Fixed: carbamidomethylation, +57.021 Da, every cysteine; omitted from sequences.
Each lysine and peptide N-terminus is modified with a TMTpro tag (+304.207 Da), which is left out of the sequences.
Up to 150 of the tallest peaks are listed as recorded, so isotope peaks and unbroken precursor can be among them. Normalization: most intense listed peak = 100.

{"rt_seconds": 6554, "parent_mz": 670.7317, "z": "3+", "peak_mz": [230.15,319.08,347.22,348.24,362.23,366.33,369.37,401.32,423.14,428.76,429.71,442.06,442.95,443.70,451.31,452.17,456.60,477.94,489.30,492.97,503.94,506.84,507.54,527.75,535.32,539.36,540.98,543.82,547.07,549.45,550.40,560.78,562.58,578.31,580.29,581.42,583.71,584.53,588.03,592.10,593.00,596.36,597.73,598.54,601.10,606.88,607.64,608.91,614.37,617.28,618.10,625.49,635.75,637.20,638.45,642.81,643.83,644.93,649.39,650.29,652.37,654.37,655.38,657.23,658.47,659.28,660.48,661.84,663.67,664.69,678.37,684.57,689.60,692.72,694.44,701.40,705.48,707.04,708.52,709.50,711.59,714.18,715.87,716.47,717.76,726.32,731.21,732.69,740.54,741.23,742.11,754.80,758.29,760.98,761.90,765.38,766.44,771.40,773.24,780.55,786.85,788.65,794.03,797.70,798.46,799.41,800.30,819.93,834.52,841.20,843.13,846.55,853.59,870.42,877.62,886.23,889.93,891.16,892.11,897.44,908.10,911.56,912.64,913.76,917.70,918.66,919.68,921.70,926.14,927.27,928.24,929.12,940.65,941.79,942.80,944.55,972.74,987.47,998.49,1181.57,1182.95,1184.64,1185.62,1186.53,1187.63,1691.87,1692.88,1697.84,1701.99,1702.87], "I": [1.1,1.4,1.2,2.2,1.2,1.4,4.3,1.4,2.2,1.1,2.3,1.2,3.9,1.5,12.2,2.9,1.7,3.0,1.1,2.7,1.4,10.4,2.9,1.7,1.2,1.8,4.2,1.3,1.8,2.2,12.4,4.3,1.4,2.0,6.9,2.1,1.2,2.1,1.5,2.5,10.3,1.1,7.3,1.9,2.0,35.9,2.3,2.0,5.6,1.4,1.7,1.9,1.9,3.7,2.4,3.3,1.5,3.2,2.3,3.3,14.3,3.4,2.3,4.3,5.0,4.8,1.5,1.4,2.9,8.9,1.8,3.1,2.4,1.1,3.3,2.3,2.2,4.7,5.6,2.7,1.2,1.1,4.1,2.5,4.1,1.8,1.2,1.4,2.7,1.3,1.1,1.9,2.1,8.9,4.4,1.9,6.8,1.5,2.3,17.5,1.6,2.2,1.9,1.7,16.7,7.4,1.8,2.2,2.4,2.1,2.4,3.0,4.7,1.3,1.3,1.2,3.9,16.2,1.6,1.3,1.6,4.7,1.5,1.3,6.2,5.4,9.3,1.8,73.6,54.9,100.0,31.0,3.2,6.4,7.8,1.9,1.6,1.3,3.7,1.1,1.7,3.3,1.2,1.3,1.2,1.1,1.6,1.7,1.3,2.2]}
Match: KFQSLMSEK
Conf.: very strong
Precursor mass error: -3.4 ppm
Bonds covered: 6 of 8
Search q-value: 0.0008
Protein: Golgin subfamily B member 1 (GOLGB1, Q14789)
Residues: 1741-1749
Residues whose order the peaks leave open: F2-Q3, M6-S7
Matched peaks: 369.37 = b1++ | 451.31 = y1 | 452.17 = y1 13C | 506.84 = b3++ | 550.40 = b4++ | 580.29 = y2 | 581.42 = y2 13C | 606.88 = b5++ | 649.39 = y3-H2O | 664.69 = p-H2O+++ | 715.87 = b7++ | 780.55 = b8++ | 798.46 = y4 | 799.41 = y4 13C | 911.56 = y5 | 912.64 = y5 13C | 998.49 = y6

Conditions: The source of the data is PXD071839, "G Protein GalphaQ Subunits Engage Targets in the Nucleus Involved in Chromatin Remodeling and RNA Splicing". Sample source (organism): Homo sapiens. Biotin labeling (500 µM, 1 h), streptavidin pulldown, on-bead trypsin digestion, TMT10plex labeling, high-pH reversed-phase fractionation into 8 fractions; nano-LC C18 on Orbitrap Fusion with multinotch SPS-MS3; Proteome Discoverer 2.4. Experimental condition: strain: HEK293A; material: cells; extract: streptavidin pulldown of biotinylated proteins; multiplexed conditions: Galphaq(Q209L)-TurboID, Galphaq(wild type)-TurboID, TurboID-CaaX control. Digestion protease: trypsin. Fragmentation: CID; instrument: Orbitrap Fusion. Fragment m/z values are accurate only to about 0.5.